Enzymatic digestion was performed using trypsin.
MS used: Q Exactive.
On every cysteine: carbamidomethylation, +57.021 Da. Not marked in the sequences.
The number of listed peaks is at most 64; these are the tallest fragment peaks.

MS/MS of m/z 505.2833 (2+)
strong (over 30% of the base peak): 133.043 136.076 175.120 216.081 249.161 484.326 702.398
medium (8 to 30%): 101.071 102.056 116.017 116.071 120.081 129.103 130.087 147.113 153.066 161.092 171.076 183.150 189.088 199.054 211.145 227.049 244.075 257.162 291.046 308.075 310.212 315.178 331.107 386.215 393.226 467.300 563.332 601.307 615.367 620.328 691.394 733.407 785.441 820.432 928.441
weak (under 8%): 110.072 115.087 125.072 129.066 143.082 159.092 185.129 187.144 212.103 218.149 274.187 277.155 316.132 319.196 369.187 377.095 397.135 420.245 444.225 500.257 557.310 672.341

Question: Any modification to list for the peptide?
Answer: Nope.

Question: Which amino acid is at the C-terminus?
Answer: K, lysine.

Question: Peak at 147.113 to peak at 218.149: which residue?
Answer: Observed difference: 71.036. Matching residue: alanine (A). Residue mass: 71.037.

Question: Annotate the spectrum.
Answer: imm. E 102.056, y1-18 129.103, y1-17 130.087, imm. Y 136.076, y1 147.113, y2 218.149, a2 249.161, b2 277.155, y3 319.196, y4 420.245, y6 620.328, y7 733.407

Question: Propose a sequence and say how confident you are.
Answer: YLIAETTAK [high]
Further peaks fit a co-eluting peptide: KWELCQATNPNR/3 at m/z 506.25, with y1 175.120, y3 386.215, b3 444.225, y4 500.257, b4 557.310, y5 601.307, y6 672.341